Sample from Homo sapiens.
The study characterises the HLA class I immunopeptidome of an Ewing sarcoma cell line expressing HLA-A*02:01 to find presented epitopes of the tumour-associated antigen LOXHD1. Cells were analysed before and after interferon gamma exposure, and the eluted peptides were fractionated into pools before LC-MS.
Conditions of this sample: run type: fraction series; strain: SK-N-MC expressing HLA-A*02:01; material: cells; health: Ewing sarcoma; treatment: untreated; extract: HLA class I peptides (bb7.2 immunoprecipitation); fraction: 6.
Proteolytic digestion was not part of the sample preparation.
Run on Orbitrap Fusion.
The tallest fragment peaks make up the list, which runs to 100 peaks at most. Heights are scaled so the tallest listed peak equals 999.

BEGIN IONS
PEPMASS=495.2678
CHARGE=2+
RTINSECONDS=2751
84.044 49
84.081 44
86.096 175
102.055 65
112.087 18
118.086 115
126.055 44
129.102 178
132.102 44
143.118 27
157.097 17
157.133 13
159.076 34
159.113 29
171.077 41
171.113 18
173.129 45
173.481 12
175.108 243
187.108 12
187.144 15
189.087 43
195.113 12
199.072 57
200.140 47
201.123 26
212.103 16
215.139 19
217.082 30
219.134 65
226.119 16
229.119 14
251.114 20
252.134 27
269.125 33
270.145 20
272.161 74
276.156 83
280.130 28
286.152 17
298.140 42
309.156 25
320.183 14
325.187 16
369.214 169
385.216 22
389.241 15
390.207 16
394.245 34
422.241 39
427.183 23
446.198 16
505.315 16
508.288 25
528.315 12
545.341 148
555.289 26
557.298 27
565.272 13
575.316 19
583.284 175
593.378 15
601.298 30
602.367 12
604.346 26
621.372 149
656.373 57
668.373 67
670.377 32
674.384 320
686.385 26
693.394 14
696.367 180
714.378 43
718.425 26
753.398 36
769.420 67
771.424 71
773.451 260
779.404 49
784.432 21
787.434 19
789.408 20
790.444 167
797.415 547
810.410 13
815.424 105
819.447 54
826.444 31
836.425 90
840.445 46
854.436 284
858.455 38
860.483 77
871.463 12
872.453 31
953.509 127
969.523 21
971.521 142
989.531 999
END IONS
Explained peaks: y1 +V = 118.09; y2 +G = 175.11; y3 +T = 276.16; y4 +L = 389.24; y5 +R = 545.34; y6 +E = 674.38; y7 +V = 773.45; y8 +S = 860.48; b2 +ES = 217.08; b5 +VER = 601.30; b6 +L = 714.38; b7 +T = 815.42; b8 +G = 872.45; y2-H2O = 157.10; y5-NH3 = 528.32; y6-H2O = 656.37; b2-H2O = 199.07; b3-H2O = 298.14; b4-H2O = 427.18; b5-H2O = 583.28; b6-H2O = 696.37; b7-H2O = 797.42; b8-H2O = 854.44; a1 = 102.06; a2 = 189.09; a6 = 686.39; a7 = 787.43; prec = 989.53; int TG = 159.08; int SV-CO = 159.11; int SV = 187.11; int LT-CO = 187.14; int VE-CO = 201.12; int LT = 215.14; int VE = 229.12; int LTG = 272.16; int ER = 286.15; int VER = 385.22; immonium E-H2O = 84.04; immonium L/I = 86.10; immonium R-NH3 = 112.09
Candidate: ESVERLTGV
ID confidence: 0.99
Modified residues: none
Formula: C41H72N12O16
Bonds covered: 8 of 8
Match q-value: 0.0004
Protein: Flotillin-1 (FLOT1, O75955)
Protein positions: 406-414
Stretches of unproven order: none